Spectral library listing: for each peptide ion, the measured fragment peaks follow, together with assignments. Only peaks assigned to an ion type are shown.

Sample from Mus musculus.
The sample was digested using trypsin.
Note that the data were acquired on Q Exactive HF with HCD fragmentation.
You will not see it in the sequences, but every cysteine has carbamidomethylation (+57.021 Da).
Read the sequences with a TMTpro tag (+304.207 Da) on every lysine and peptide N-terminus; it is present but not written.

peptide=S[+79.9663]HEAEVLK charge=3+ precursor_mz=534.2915
320.672 / 999 <b(3)-H3PO4^2+>
356.191 / 744 <b(4)-H3PO4^2+>
256.151 / 612 <b(2)-H3PO4^2+>
451.320 / 563 <y(1)>
420.712 / 441 <b(5)-H3PO4^2+>
564.404 / 440 <y(2)>
511.295 / 381 <b(2)-H3PO4>
663.472 / 117 <y(3)>
305.214 / 112 <cleaved tag>
201.087 / 84 <int(EA)>
640.338 / 82 <b(3)-H3PO4>
305.139 / 58 <b(2)^2+>
369.661 / 52 <b(3)^2+>
405.179 / 51 <b(4)^2+>
183.076 / 47 <int(EA-H2O)>
840.417 / 44 <b(5)-H3PO4>
173.092 / 36 <int(EA-CO)>
470.246 / 34 <b(6)-H3PO4^2+>
792.514 / 33 <y(4)>
711.374 / 25 <b(4)-H3PO4>
300.155 / 25 <int(AEV)>
774.506 / 22 <y(4)-H2O>
863.551 / 21 <y(5)>
330.130 / 21 <int(EAE)>
312.119 / 19 <int(EAE-H2O)>
469.701 / 19 <b(5)^2+>
Confidence: very strong, 99%

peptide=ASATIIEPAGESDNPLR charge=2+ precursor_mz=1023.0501
499.299 / 999 <y(4)>
1055.512 / 642 <y(10)>
635.369 / 516 <b(4)>
376.252 / 459 <b(1)>
305.215 / 412 <cleaved tag>
175.119 / 310 <y(1)>
748.453 / 309 <b(5)>
534.321 / 287 <b(3)>
701.359 / 237 <y(6)>
348.257 / 234 <a(1)>
463.284 / 233 <b(2)>
482.273 / 217 <y(4)-NH3>
617.359 / 201 <b(4)-H2O>
368.229 / 189 <y(3)-NH3>
385.256 / 183 <y(3)>
990.580 / 171 <b(7)>
1297.641 / 159 <y(12)>
730.444 / 158 <b(5)-H2O>
861.537 / 145 <b(6)>
1669.836 / 93 <y(16)>
1184.551 / 85 <y(11)>
720.457 / 83 <a(5)>
1511.766 / 83 <y(14)>
158.093 / 81 <y(1)-NH3>
1410.719 / 71 <y(13)>
1037.502 / 63 <y(10)-H2O>
435.289 / 63 <a(2)>
183.150 / 63 <int(PL-CO)>
607.374 / 59 <a(4)>
557.220 / 56 <int(PAGESD)>
355.161 / 55 <int(EPAG)>
506.326 / 54 <a(3)>
1038.488 / 53 <y(10)-NH3>
211.144 / 52 <int(PL)>
887.419 / 49 <y(8)>
445.273 / 47 <b(2)-H2O>
516.312 / 45 <b(3)-H2O>
1582.803 / 45 <y(15)>
258.109 / 45 <int(AGE)>
Confidence: very strong, 99%